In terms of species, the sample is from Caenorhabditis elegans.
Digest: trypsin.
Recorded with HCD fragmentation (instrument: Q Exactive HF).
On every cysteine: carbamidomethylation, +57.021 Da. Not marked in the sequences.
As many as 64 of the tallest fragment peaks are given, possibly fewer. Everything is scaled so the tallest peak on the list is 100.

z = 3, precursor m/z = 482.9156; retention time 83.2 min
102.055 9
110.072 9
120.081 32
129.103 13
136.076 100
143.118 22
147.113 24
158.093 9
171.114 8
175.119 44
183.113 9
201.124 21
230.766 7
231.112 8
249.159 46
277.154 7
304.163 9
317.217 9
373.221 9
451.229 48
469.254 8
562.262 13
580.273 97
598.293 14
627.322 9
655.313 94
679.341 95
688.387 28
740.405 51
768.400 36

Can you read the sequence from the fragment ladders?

The neutral mass calculated from the precursor m/z 482.9156 and charge 3+ is 1445.725 Da.

y series from the C-terminal end, starting value H2O + H+ (19.018):
y1 175.119: +156.101 = R
y2 304.163: +129.044 = E
y3 451.229: +147.066 = F
y4 580.273: +129.044 = E
y5 679.341: +99.068 = V
What remains between the final y ion and the whole peptide (MH+)? 767.39 = an open gap

The b ions, taken from the N-terminus, build up from a proton (1.007):
b 469.254: +468.247 = an open gap
b 598.293: +129.039 = E
b 655.313: +57.020 = G
b 768.400: +113.087 = L/I

Reading, N- to C-terminus: <gap 468.247>EGLVEFER (unresolved stretches are given as masses). I and L are not distinguished.

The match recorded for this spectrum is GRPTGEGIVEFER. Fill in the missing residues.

Gap 468.247 -> GRPTG (468.244)
Total: 1445.726 Da calculated, 1445.725 Da from the precursor.

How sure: very high, 99%
Annotated peaks: 175.119 (y1 +R), 304.163 (y2 +E), 451.229 (y3 +F), 580.273 (y4 +E), 679.341 (y5 +V), 469.254 (b5), 598.293 (b6 +E), 655.313 (b7 +G), 768.400 (b8 +I), 158.093 (y1-NH3), 562.262 (y4-H2O), 627.322 (a7), 740.405 (a8), 143.118 (internal-GI-CO), 171.114 (internal-GI), 102.055 (immonium E), 120.081 (immonium F)